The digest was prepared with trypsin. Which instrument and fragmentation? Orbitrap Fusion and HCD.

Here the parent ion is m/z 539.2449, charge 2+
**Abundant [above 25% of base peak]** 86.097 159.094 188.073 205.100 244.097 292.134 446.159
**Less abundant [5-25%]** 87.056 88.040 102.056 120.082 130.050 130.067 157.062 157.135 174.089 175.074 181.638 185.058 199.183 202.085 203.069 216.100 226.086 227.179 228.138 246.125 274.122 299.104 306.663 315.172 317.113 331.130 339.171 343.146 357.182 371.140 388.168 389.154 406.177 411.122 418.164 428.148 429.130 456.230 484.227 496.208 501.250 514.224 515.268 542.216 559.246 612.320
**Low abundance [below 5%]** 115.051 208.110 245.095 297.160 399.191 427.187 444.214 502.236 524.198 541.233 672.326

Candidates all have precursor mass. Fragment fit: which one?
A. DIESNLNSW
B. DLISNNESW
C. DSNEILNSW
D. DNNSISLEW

Option C.

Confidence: 99%
What each peak is: 205.100 (y1), 292.134 (y2), 406.177 (y3), 203.069 (b2), 317.113 (b3), 446.159 (b4), 559.246 (b5), 672.326 (b6), 274.122 (y2-H2O), 388.168 (y3-H2O), 389.154 (y3-NH3), 501.250 (y4-H2O), 502.236 (y4-NH3), 185.058 (b2-H2O), 299.104 (b3-H2O), 428.148 (b4-H2O), 429.130 (b4-NH3), 541.233 (b5-H2O), 542.216 (b5-NH3), 88.040 (a1), 175.074 (a2), 418.164 (a4), 174.089 (internal SN-CO), 199.183 (internal IL-CO), 202.085 (internal SN), 216.100 (internal NE-CO), 226.086 (internal NE-H2O), 227.179 (internal IL), 228.138 (internal LN), 244.097 (internal NE), 297.160 (internal LNS-H2O), 315.172 (internal LNS), 331.130 (internal SNE), 339.171 (internal NEI-H2O), 357.182 (internal NEI), 444.214 (internal SNEI), 86.097 (imm(L/I)), 87.056 (imm(N)), 102.056 (imm(E)), 159.094 (imm(W))